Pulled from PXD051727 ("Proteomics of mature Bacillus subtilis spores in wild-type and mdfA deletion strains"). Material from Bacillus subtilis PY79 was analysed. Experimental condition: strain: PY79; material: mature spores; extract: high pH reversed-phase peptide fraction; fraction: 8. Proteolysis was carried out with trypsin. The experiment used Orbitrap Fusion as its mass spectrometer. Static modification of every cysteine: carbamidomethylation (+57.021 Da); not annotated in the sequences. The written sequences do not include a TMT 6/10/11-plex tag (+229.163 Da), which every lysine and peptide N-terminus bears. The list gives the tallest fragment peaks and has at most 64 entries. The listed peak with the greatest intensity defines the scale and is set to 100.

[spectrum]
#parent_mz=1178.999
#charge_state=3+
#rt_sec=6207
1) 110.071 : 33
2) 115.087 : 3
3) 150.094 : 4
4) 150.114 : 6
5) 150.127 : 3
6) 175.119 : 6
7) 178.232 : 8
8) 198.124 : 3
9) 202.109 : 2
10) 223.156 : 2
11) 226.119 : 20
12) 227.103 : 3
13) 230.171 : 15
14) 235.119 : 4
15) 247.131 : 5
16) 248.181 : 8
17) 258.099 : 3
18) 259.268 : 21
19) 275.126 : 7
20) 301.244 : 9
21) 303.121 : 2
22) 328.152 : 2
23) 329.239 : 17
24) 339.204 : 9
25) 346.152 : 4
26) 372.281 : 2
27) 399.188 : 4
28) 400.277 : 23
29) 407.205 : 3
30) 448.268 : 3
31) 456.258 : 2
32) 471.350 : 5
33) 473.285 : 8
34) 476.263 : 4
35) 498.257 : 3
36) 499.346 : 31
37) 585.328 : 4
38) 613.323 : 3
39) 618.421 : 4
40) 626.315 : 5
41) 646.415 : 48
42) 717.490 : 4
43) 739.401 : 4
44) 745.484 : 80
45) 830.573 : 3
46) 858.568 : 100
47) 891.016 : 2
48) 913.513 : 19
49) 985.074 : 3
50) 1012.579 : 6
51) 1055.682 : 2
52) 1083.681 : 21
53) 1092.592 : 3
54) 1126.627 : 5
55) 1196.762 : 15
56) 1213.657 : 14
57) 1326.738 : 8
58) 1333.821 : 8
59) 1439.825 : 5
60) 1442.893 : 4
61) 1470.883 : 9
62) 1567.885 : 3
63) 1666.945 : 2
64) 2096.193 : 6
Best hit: VAVFVLPQIHHPETAVQIISNVPTLENAIR
Est. probability: 99%
Mods: only the fixed ones; Formula: C159[13C]4H265N42[15N]O44; Theoretical neutral mass: 3533.9925 Da; Matched intensity: 87%; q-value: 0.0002; Protein: Uncharacterized protein YphB (yphB, P50742); Organism: Bacillus subtilis; Neutral mass: 3533.975 Da; Order not fixed by the main ion series: P7-Q8, P12-A15, P23-E26, N27-I29
Matched peaks: {"175.119": "y1", "473.285": "y4", "913.513": "y8", "1012.579": "y9", "1126.627": "y10", "1213.657": "y11", "1326.738": "y12", "1439.825": "y13", "1567.885": "y14", "1666.945": "y15", "329.239": "b1", "400.277": "b2", "499.346": "b3", "646.415": "b4", "745.484": "b5", "858.568": "b6", "1083.681": "b8", "1196.762": "b9", "1333.821": "b10", "1470.883": "b11", "2096.193": "b17", "456.258": "y4-17", "1092.592": "y20-18^2", "301.244": "a1", "372.281": "a2", "471.350": "a3", "618.421": "a4", "717.490": "a5", "830.573": "a6", "1055.682": "a8", "1442.893": "a11", "198.124": "PQ-28 internal", "226.119": "PQ internal", "227.103": "PE internal", "235.119": "HP internal", "247.131": "HH-28 internal", "275.126": "HH internal", "328.152": "PET internal", "339.204": "LPQ internal", "399.188": "PETA internal", "476.263": "PQIH internal", "498.257": "PETAV internal", "613.323": "PQIHH internal", "626.315": "PETAVQ internal", "110.071": "immonium H", "230.171": "cleaved tag"}